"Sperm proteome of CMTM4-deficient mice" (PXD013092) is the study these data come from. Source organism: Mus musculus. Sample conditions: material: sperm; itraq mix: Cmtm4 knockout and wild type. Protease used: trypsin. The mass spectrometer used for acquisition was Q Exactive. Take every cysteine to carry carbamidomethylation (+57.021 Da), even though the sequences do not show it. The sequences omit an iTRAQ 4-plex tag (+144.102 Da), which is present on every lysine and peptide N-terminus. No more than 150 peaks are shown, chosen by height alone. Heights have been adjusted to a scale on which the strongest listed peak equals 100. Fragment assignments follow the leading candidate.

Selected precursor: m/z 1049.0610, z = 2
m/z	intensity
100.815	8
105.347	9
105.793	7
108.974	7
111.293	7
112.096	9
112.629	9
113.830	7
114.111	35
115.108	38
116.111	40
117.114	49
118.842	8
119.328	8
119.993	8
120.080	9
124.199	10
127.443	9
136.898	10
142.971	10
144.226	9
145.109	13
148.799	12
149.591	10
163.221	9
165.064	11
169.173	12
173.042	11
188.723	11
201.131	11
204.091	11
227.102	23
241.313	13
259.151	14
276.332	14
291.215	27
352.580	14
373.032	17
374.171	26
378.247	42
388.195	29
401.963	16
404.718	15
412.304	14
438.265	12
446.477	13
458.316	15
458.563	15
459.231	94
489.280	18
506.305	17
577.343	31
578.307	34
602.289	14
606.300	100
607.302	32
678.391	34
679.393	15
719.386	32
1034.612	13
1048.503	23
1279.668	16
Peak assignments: reporter at 114.111, reporter at 115.108, reporter at 116.111, reporter at 117.114, Imm-F at 120.080, cleaved tag at 145.109, PE internal at 227.102, b1 at 259.151, y1 at 291.215, PEF internal at 374.171, y2 at 378.247, b2 at 388.195, b3 at 459.231, y3-17 at 489.280, y3 at 506.305, y4 at 577.343, a4 at 578.307, b4 at 606.300, b4 isotope at 607.302, y5 at 678.391, y5 isotope at 679.393, b5 at 719.386, y10 at 1279.668
Likeliest peptide: NEAFLVPEFLDTAQSK
Confidence: 0.99
Modifications: only the fixed ones
Backbone bonds with an ion: 11 of 15
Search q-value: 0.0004
Protein: Thioredoxin domain-containing protein 2 (Txndc2, Q6P902)
Location: 25-40
Species: Mus musculus
Stretches of unproven order: P7-D11